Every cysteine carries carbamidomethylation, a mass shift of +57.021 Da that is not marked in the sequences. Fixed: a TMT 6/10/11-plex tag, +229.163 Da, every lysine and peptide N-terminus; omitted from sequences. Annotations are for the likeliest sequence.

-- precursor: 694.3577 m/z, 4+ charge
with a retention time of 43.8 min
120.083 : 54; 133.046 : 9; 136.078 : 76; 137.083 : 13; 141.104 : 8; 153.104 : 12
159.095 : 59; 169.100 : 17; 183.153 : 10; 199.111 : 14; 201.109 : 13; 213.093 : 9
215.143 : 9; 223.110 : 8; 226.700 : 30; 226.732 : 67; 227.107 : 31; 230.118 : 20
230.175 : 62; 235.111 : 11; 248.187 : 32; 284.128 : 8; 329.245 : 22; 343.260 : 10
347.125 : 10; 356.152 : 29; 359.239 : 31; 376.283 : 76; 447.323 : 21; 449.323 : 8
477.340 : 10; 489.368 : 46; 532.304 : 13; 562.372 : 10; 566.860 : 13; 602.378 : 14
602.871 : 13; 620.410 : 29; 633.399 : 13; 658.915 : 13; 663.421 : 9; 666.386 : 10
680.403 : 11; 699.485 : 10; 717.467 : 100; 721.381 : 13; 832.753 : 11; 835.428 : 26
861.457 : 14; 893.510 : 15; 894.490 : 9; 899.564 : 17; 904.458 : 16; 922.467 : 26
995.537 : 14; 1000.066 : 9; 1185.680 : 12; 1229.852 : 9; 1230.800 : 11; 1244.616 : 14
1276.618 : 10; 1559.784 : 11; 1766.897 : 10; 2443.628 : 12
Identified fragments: y1 376.283; y2 489.368; y3 620.410; y4 717.467; y4++ 359.239; b1 329.245; b5 721.381; b7 835.428; b8 922.467; b8-H2O 904.458; internal PEE 356.152; imm(C(cam)) 133.046; imm(Y) 136.078; imm(W) 159.095; tag ion 230.175; imm(Y) isotope 137.083
Assignment: VYGGDGGSYSAWCPEELPMLK
Confidence: 0.90
PTMs: only the fixed ones
Elemental formula: C119[13C]8H190N26[15N]2O37S2
Theoretical neutral mass: 2773.3497 Da
Error: +18.7 ppm
Bonds covered: 8 of 20
Residues the ladder does not order: Y2-D5, Y9-L17

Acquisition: The specimen is from Arabidopsis thaliana. Recorded for this sample: material: whole seedlings. The peptides come from proteins digested with trypsin. Acquired on Q Exactive with HCD.